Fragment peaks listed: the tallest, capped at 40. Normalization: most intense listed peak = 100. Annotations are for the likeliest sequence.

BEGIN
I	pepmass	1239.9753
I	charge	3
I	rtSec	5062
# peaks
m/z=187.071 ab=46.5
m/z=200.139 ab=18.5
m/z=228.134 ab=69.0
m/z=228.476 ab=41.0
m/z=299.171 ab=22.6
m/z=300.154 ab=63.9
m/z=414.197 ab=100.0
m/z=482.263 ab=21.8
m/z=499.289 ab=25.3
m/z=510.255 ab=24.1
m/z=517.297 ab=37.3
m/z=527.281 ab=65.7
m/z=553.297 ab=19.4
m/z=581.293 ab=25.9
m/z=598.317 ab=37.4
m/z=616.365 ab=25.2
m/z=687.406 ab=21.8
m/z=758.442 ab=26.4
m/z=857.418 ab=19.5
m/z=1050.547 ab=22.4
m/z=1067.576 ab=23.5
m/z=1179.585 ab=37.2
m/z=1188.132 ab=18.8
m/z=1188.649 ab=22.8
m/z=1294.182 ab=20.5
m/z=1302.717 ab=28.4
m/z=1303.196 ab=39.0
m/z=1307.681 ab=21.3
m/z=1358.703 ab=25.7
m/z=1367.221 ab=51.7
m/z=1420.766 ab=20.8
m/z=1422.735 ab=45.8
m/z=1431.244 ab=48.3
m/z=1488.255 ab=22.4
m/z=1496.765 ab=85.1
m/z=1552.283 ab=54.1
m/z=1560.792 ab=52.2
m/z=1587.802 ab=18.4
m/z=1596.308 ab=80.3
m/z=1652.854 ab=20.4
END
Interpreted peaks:
| m/z | ion |
|---|---|
| 187.071 | b2+ |
| 200.139 | internal LN-CO |
| 228.134 | internal LN |
| 299.171 | internal ALN |
| 300.154 | b3+ |
| 414.197 | b4+ |
| 499.289 | y4-H2O+ |
| 510.255 | b5-NH3+ |
| 517.297 | y4+ |
| 527.281 | b5+ |
| 581.293 | b6-NH3+ |
| 598.317 | b6+ |
| 616.365 | y5+ |
| 687.406 | y6+ |
| 758.442 | y7+ |
| 857.418 | b8+ |
| 1050.547 | y9+ |
| 1067.576 | y18++ |
| 1179.585 | y10+ |
| 1188.132 | y20++ |
| 1294.182 | y22-NH3++ |
| 1307.681 | y11+ |
| 1358.703 | y23-NH3++ |
| 1367.221 | y23++ |
| 1420.766 | y12+ |
| 1422.735 | y24-NH3++ |
| 1431.244 | y24++ |
| 1488.255 | y25-NH3++ |
| 1496.765 | y25++ |
| 1552.283 | y26-NH3++ |
| 1560.792 | y26++ |
| 1587.802 | y27-NH3++ |
| 1596.308 | y27++ |
| 1652.854 | y28++ |
Candidate: DALNLAQMQEQTLQLEQQSKLKEYEAAVEQLK
Reliability: 99%
Other possibilities: -
Precursor error: +2.9 ppm
Backbone bonds with an ion: 18 of 31
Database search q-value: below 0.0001
Species: Homo sapiens
Measured neutral mass: 3716.904 Da
Residues whose order the peaks leave open: D1-A2, E10-T12, L13-Q14, L15-K20, Y24-E25, E29-K32

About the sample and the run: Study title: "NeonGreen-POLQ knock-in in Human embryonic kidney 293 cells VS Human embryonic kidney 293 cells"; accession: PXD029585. The sample was taken from Homo sapiens. Sample conditions: strain: HEK-293T; material: nuclear extract; extract: mNeonGreen-Trap immunoprecipitation. Protease: trypsin. Fragment spectra were generated by HCD and measured on Orbitrap Exploris 480.